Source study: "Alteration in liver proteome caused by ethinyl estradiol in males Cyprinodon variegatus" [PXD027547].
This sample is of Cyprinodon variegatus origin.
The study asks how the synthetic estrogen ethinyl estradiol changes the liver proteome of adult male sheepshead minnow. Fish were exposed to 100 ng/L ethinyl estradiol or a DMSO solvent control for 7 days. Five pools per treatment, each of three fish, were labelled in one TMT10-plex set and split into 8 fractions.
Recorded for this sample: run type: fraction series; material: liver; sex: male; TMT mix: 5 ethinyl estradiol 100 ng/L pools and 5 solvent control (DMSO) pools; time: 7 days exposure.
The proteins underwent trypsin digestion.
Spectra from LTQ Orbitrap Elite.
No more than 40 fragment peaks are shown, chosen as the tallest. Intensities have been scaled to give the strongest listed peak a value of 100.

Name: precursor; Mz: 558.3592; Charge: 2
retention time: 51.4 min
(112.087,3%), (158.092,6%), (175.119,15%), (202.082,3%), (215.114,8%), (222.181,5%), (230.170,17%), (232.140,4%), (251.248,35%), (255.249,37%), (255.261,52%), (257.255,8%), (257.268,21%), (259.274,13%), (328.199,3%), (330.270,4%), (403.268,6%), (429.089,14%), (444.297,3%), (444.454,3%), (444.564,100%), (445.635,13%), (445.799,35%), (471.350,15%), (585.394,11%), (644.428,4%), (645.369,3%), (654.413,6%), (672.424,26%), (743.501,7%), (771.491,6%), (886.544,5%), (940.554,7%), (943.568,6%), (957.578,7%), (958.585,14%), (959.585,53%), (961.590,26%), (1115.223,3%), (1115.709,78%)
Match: K[TMT6plex]LNSVLGR
Confidence: 80%
Lower-ranked matches: [TMT6plex]-KLNSVLGR 10%
Peak annotations, taking the likeliest candidate: y1 (175.119); y2 (232.140); y4 (444.297); y6 (645.369); b2 (471.350); b3 (585.394); b4 (672.424); b5 (771.491); y1-NH3 (158.092); y2-NH3 (215.114); y3-NH3 (328.199); b4-H2O (654.413); a1 (330.270); a4 (644.428); a5 (743.501); precursor (1115.709); immonium R-NH3 (112.087); whole tag (230.170)